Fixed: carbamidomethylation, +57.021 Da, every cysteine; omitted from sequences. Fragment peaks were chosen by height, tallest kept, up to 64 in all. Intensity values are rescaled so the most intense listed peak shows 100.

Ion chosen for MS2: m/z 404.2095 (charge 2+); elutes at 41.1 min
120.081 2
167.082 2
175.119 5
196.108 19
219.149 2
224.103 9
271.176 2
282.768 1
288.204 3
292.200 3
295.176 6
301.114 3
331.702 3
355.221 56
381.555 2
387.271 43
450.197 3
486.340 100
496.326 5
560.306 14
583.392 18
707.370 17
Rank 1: GS(ph)PVVLR
Probability correct: 0.99
Lower-ranked matches: nothing close
Chemical formula: C32H59N10O12P | Calculated mass: 806.4052 Da | Cleavages seen: 5 of 6 | Taxon: Mus musculus | Stretches of unproven order: G1-S2
Fragment annotation: y1 +R = 175.119 | y2 +L = 288.204 | y3 +V = 387.271 | y4 +V = 486.340 | y5 +P = 583.392 | y5^2+ = 292.200 | y2-NH3 = 271.176 | b3-H3PO4 = 224.103 | precursor-H3PO4^2+ = 355.221

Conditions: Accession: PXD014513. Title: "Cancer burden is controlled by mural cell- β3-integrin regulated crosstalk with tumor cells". This one is from Mus musculus. Recorded for this sample: extract: TiO2 phosphopeptide enrichment. Proteins were proteolysed with trypsin. The measurements were made on Q Exactive Plus.